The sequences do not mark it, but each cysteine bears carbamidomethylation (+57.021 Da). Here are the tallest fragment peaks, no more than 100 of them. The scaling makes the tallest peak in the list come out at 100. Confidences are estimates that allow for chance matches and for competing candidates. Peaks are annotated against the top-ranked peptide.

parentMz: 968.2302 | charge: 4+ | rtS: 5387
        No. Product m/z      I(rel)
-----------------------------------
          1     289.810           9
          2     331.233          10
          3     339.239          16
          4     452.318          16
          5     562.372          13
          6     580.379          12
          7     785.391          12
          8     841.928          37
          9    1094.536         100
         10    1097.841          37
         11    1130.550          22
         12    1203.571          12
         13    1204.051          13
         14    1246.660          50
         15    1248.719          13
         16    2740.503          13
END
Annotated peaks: 331.23 y_3; 1246.66 y_11; 1094.54 y_19++; 1203.57 y_21++; 452.32 b_4; 580.38 b_5; 841.93 b_14++; 562.37 b_5-H2O; 339.24 internal PLK
Sequence: IPLKQPDWDKDQFAPSVYDENHPIGEIYQDIAK (prob. 60%); alternatively something unlisted (prob. 40%)
Neutral mass: 3868.892 Da

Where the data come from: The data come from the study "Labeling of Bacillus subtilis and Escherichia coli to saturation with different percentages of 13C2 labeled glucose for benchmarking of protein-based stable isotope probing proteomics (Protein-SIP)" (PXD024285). Species in the dataset: Escherichia coli and Bacillus subtilis subsp. subtilis 6051-HGW. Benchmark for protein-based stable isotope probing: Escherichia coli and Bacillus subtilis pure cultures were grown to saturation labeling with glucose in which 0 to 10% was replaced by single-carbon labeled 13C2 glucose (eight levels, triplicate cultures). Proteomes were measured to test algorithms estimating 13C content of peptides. Sample conditions: strain: ATCC 6051; material: cells; medium: Bacillus minimal medium with glucose; treatment: glucose-2-13C labeling; dose: 0% 13C2 glucose (natural abundance). Digest: trypsin. The instrument in this experiment was Q Exactive Plus; ions were fragmented by HCD.